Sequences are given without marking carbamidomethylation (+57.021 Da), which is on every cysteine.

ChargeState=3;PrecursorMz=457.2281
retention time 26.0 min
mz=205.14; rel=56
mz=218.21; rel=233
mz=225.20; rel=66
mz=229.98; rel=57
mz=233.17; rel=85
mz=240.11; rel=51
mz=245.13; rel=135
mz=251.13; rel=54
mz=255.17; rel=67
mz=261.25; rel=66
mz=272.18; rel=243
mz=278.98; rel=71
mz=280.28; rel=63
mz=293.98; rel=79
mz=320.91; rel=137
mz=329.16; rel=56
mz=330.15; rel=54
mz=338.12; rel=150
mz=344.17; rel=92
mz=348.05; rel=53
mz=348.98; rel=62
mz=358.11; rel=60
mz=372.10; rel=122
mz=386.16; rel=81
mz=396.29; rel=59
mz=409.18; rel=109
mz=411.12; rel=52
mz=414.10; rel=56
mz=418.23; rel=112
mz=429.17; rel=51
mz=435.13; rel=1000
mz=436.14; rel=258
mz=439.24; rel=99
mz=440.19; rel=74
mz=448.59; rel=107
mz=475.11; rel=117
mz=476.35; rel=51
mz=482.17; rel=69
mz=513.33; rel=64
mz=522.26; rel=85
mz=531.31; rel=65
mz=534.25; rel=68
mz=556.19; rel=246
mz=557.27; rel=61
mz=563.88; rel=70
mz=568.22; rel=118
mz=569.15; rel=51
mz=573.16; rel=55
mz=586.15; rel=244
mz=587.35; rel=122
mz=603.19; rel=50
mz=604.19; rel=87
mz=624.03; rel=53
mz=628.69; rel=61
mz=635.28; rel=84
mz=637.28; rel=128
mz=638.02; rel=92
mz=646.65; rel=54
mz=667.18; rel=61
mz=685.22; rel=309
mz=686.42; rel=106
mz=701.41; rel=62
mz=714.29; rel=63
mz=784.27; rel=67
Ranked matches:
  PM[Oxidation]VNQVEFHPR	0.99
Mods: oxidation on M2 | Molecular formula: C60H92N18O17S | Precursor error: +1.2 ppm | Matched intensity: 28%
Peak labels: 245.13 b2, 272.18 y2, 344.17 b3, 409.18 y3, 556.19 y4, 557.27 y4 M+1, 568.22 b5-H2O, 569.15 b5-H2O M+1, 586.15 b5, 587.35 b5 M+1, 637.28 y10++, 685.22 y5 or b6, 784.27 y6

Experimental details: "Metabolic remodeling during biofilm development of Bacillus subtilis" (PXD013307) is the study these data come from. The origin of the sample is Bacillus subtilis subsp. subtilis NCIB 3610 = ATCC 6051 = DSM 10. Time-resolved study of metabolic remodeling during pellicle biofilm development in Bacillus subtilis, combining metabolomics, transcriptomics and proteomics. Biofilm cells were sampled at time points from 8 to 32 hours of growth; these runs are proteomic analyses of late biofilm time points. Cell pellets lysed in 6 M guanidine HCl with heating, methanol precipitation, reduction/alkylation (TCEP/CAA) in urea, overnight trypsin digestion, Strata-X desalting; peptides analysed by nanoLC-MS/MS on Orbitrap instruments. Sample conditions: strain: NCIB 3610; material: pellicle biofilm cells; time: 32 h. Peptides were produced with trypsin as the protease. Acquired with HCD fragmentation. Low-resolution MS/MS; allow 0.5 m/z on fragment masses.